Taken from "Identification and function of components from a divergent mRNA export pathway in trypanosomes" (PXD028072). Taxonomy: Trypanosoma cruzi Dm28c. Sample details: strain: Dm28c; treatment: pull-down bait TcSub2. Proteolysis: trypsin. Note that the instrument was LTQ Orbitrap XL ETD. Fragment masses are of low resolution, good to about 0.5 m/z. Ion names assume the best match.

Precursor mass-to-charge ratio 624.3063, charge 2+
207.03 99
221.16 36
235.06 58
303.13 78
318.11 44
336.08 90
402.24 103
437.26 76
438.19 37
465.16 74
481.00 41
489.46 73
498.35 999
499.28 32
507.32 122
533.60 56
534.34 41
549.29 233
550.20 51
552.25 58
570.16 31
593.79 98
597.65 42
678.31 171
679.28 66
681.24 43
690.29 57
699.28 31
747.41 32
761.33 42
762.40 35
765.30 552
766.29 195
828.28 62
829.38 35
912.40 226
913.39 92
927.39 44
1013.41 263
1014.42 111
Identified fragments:
y2 +QR 303.13
y3 +V 402.24
y4 +F 549.29
y5 +E 678.31
y6 +S 765.30
y7 +F 912.40
y8 +T 1013.41
y8^2 507.32
b2 +YA 235.06
b3 +T 336.08
b5 +FS 570.16
b6 +E 699.28
y6-H2O 747.41
y8-H2O^2 498.35
b3-H2O 318.11
b4-H2O 465.16
b5-H2O 552.25
b6-H2O 681.24
b7-H2O 828.28
b8-H2O 927.39
a2 207.03
y4+i 550.20
y5+i 679.28
y6+i 766.29
b7-H2O+i 829.38
y7+i 913.39
y8+i 1014.42
Candidates:
1) YATFSEFVQR (confidence 99%)
Modified residues: none
Elemental formula: C58H82N14O17
Precursor mass error: -0.2 ppm
Explained intensity: 86%
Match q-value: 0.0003
Protein: Uncharacterized protein (TCDM_01305, V5BUH4)
Location: 380-389
Precursor neutral mass: 1246.598 Da
Order taken from the database: Y1-A2, Q9-R10